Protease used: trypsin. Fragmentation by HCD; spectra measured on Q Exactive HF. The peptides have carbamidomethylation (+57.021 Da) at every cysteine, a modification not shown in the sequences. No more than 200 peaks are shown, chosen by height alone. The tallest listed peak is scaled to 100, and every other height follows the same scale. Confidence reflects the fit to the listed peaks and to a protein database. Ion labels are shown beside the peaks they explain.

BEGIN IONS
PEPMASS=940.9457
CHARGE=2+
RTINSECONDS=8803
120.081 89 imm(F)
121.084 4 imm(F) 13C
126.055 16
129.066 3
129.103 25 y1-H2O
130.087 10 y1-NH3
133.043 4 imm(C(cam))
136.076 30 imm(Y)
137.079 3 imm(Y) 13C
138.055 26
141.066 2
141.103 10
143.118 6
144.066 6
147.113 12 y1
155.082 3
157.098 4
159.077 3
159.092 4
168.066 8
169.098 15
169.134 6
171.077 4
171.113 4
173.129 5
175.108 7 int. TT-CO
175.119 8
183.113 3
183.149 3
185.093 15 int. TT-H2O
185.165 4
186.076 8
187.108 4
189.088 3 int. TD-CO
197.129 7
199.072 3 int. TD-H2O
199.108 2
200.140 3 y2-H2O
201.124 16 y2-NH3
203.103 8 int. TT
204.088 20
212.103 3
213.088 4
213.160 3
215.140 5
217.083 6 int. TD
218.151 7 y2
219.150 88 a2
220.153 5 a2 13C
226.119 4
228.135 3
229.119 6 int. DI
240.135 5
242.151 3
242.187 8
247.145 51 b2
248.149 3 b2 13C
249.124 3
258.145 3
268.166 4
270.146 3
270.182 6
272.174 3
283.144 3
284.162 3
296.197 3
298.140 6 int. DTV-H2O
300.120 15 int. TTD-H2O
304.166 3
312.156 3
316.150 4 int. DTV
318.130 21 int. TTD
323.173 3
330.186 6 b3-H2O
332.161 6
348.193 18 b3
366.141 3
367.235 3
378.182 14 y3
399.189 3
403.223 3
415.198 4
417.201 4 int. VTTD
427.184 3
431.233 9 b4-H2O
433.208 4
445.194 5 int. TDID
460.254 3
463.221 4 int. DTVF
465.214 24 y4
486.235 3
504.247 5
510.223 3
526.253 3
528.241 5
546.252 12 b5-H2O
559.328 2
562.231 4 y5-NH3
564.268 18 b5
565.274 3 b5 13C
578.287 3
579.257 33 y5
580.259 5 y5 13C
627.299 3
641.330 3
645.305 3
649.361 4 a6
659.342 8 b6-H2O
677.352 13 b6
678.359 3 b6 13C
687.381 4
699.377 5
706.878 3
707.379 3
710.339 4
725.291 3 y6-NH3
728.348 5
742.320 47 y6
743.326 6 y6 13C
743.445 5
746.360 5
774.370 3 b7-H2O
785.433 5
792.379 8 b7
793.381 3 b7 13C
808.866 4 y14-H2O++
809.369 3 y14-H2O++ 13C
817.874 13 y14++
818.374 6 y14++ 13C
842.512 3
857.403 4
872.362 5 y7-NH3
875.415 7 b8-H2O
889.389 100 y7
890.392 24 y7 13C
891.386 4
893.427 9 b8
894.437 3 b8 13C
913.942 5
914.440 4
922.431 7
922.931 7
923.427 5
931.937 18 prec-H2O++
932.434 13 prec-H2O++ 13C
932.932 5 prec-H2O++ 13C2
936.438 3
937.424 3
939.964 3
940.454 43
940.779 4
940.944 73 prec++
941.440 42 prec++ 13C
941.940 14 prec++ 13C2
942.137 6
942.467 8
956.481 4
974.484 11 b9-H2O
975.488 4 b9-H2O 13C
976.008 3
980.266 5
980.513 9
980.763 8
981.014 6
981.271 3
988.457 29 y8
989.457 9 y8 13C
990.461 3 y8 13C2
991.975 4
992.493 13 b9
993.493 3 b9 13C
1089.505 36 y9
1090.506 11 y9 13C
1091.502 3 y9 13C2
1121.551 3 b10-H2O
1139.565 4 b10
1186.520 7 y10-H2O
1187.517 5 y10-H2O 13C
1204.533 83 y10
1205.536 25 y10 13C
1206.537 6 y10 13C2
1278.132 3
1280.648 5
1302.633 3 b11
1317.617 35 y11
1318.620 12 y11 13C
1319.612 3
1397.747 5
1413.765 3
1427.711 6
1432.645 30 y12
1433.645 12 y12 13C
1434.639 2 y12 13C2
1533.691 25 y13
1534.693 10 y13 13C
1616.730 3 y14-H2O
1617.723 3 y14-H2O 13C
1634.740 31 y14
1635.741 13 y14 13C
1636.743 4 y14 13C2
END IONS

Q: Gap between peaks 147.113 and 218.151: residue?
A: The difference is 71.038, which corresponds to alanine (A), residue mass 71.037.

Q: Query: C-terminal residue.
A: Lysine (K).

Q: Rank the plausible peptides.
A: FVTTDIDTVFYNSCAK (very strong)

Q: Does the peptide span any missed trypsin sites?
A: It has none.